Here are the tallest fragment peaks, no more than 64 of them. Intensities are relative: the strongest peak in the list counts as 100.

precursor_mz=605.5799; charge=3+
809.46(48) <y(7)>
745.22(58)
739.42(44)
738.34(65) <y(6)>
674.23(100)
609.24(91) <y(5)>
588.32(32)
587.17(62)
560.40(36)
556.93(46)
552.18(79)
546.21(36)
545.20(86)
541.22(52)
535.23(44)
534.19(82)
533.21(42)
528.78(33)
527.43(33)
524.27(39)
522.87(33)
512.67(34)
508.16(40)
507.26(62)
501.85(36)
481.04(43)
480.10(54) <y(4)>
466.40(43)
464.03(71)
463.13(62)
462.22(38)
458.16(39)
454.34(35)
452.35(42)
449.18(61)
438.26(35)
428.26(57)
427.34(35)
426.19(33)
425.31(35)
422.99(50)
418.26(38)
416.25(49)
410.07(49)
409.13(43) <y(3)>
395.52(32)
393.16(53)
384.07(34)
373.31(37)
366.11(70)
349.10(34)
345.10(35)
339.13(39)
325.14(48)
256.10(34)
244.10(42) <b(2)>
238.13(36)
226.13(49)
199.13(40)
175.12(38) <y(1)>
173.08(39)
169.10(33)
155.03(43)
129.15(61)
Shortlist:
- ENAS[Phospho]PAPGTTAEEAM[Oxidation]SR - strong
Formula: C68H112N21O33PS
Calculated monoisotopic mass: 1813.7190 Da
Mass error: -0.6 ppm
Bonds covered: 7 of 16
Protein's organism: Mus musculus
Measured neutral mass: 1813.718 Da
Order taken from the database: E1-N2, A3-T10, M15-S16

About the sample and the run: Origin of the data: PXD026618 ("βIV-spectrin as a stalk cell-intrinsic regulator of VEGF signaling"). The sample was obtained from Mus musculus. Sample details: material: endothelial cells; extract: phosphopeptide enrichment, Fe-NTA. The spectra were recorded on Orbitrap Fusion Lumos. Expect fragment mass errors of up to 0.5 m/z.